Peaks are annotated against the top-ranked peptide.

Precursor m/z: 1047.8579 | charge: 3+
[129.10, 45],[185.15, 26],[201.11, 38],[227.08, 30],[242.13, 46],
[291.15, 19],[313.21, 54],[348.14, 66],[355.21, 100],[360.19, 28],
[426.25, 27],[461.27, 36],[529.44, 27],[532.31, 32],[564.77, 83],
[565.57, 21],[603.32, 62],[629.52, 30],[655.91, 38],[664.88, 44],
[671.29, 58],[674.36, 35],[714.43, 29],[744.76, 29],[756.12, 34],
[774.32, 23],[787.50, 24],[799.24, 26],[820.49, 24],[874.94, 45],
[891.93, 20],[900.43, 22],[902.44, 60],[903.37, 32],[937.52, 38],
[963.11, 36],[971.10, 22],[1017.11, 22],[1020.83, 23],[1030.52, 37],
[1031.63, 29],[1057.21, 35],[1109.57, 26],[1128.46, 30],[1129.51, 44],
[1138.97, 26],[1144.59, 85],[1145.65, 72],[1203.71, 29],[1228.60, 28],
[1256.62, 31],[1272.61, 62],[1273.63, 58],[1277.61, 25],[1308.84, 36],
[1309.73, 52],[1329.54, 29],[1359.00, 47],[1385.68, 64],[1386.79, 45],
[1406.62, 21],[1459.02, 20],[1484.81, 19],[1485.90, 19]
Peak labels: y1-H2O (129.10), b2 (201.11), y3 (291.15), y4 (348.14), y5 (461.27), y6 (532.31), b10 2+ (564.77), y7 (603.32), b11 2+ (629.52), b12 2+ (664.88), y8 (674.36), b13 2+ (714.43), y9 (787.50), b15-H2O 2+ (820.49), y10 (902.44), y10 iso1 (903.37), y11 (1030.52), y11 iso1 (1031.63), b10 (1128.46), y12 (1144.59), y12 iso1 (1145.65), y13 (1272.61), y13 iso1 (1273.63), y14 (1385.68), y14 iso1 (1386.79), y15 (1484.81), y15 iso1 (1485.90)
Best hit: AEPEKPPSYEEAVTEVLQNQDLAAALGGSK - 0.99
Chemical formula: C136H217N35O50; Precursor mass error: +0.2 ppm; Matched intensity: 49%; Bonds covered: 18 of 29; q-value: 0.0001; Neutral mass: 3140.552 Da; Residues whose order the peaks leave open: A1-E2, P3-E10, T14-E15, G28-K30

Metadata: The specimen is from Xenopus laevis. Sample conditions: material: egg extract; extract: biotinylated H3.3 N-terminal tail peptide pull-down, streptavidin beads. Protease for the digest: trypsin. Note that the data were acquired on Orbitrap Fusion with HCD fragmentation. Expect fragment mass errors of up to 0.5 m/z.